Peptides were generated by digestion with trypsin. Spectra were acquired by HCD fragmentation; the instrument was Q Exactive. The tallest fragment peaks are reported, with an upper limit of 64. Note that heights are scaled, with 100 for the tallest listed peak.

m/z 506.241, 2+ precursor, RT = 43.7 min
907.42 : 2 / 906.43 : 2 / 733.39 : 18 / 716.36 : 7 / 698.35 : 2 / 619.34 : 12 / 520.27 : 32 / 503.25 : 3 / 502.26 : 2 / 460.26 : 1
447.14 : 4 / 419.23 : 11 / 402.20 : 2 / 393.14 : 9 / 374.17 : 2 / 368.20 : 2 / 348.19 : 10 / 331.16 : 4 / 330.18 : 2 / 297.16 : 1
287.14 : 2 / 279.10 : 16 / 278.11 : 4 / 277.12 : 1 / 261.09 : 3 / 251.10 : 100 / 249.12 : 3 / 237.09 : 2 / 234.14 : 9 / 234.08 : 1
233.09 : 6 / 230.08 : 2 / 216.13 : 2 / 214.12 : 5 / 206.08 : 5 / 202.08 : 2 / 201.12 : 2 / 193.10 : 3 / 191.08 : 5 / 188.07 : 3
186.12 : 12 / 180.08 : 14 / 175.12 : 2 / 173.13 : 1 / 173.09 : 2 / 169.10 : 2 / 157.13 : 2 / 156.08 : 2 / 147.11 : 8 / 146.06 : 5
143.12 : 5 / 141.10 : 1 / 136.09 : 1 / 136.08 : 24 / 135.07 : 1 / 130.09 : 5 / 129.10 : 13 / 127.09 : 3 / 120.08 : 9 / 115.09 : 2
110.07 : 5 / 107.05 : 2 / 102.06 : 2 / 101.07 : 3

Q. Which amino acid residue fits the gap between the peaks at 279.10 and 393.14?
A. Spacing 114.04 -> asparagine (N), residue mass 114.04.

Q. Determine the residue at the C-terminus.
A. Lysine, symbol K.

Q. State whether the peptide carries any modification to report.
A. No, there is none to report.

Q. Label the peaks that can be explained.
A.
147.11: y1 +K
234.14: y2 +S
348.19: y3 +N
419.23: y4 +A
520.27: y5 +T
619.34: y6 +V
733.39: y7 +N
279.10: b2 +DY
393.14: b3 +N
129.10: y1-18
130.09: y1-17
216.13: y2-18
330.18: y3-18
331.16: y3-17
402.20: y4-17
502.26: y5-18
503.25: y5-17
716.36: y7-17
261.09: b2-18
251.10: a2
173.09: int(TA)
173.13: int(VT-28)
186.12: int(NV-28)
201.12: int(VT)
202.08: int(NS)
214.12: int(NV)
278.11: int(YN)
287.14: int(TAN)
374.17: int(TANS)
136.08: Imm-Y

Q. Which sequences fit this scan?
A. DYNVTANSK
Probability correct: 0.99
Other contenders: none close

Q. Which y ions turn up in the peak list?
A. y1, y2, y3, y4, y5, y6 and y7.